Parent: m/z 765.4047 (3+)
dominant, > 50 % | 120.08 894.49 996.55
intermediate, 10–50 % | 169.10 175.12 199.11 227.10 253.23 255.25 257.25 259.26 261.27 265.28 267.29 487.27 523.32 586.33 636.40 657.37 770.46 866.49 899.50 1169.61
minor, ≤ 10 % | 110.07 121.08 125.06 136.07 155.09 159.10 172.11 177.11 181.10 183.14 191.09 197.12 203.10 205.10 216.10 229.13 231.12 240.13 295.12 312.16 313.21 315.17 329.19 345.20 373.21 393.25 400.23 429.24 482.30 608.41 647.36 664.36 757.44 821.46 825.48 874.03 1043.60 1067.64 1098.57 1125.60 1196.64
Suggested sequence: (+304.21)-AFLEEFGAEPELAVSAPGR (confidence 0.99)
Chemical formula: C98[13C]7H161N23[15N]2O32 | Theoretical neutral mass: 2293.1915 Da | Matched intensity: 52% | Observed mass: 2293.192 Da | Order not fixed by the main ion series: A1-F2, F6-G7, P17-G18
Fragment assignments: 120.08 immonium F, 175.12 y1, 199.11 internal EP-CO, 205.10 internal FG, 227.10 internal EP, 312.16 y3-NH3, 329.19 y3, 400.23 y4, 487.27 y5, 523.32 b2, 586.33 y6, 608.41 a3, 636.40 b3, 657.37 y7, 770.46 y8, 866.49 a5, 894.49 b5, 899.50 y9, 996.55 y10, 1098.57 b7, 1125.60 y11, 1169.61 b8, 1196.64 y12

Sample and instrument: Taxon: Cricetulus griseus. Sample details: run type: fraction series; strain: CHO-K1 GS; material: cells; extract: tryptic peptides, high pH reversed-phase fraction; fraction: fraction 2. Proteolysis: trypsin. The instrument used was timsTOF Pro.